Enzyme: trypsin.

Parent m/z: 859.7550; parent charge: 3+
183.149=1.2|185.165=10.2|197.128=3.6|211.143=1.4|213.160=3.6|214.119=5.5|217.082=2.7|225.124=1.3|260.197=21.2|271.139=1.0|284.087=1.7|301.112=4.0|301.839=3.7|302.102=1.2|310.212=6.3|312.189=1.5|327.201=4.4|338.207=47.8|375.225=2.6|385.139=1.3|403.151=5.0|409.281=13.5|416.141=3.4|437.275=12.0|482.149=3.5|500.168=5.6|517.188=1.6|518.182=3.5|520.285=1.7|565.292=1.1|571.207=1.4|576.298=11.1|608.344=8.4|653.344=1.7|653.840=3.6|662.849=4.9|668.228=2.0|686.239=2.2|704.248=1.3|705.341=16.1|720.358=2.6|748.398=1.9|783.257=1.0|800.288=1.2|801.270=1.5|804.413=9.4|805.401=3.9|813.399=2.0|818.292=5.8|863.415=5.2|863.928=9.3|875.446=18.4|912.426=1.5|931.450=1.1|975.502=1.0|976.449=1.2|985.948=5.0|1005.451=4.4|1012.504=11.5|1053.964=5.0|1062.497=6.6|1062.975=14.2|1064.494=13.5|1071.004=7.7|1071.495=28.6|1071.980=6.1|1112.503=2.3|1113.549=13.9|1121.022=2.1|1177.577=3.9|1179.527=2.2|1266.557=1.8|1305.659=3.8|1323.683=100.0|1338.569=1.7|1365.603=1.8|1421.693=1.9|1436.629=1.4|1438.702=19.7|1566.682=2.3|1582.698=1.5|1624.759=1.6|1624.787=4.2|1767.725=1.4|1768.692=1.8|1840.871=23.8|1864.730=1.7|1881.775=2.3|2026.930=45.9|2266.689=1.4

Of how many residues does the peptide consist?
Residues: 23.

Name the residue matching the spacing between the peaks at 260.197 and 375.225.
The peaks are 115.028 apart, matching aspartate (D) with residue mass 115.027.

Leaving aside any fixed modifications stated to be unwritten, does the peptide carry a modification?
Yes, the peptide has cyclisation to pyroglutamate on the N-terminus.

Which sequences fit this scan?
  [-17.0265]-QILVNGEDTWDPLTHAVESNDLK: 0.99

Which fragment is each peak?
y(2) = 260.197; y(3) = 375.225; y(5) = 576.298; y(6) = 705.341; y(7) = 804.413; y(8) = 875.446; y(9) = 1012.504; y(10) = 1113.549; y(12) = 1323.683; y(13) = 1438.702; y(14) = 1624.787; y(15) 2+ = 863.415; y(16) = 1840.871; y(18) = 2026.930; y(19) 2+ = 1071.004; b(2) = 225.124; b(3) = 338.207; b(4) = 437.275; b(6) = 608.344; y(12)-H2O 2+ = 653.344; y(12)-NH3 2+ = 653.840; y(13)-NH3 = 1421.693; y(16)-NH3 2+ = 912.426; y(17)-H2O 2+ = 976.449; y(18)-NH3 2+ = 1005.451; b(7)-NH3 = 720.358; a(2) = 197.128; a(3) = 310.212; a(4) = 409.281; int(PL-CO) = 183.149; int(LV-CO) = 185.165; int(PL) = 211.143; int(LV) = 213.160; int(VN) = 214.119; int(DT) = 217.082; int(VNG) = 271.139; int(NGE) = 301.112; int(PLT) = 312.189; int(LVN) = 327.201; int(NGED) = 416.141; int(PLTHA) = 520.285

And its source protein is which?
Ankyrin repeat protein (SMACR_04900, A0A8S8ZRJ0), residues 1244 to 1266.

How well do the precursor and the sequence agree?
The calculated m/z equals 859.7538; accordingly, the error equals +1.4 ppm.

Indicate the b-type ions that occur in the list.
b2, b3, b4 and b6.

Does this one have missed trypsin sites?
Zero.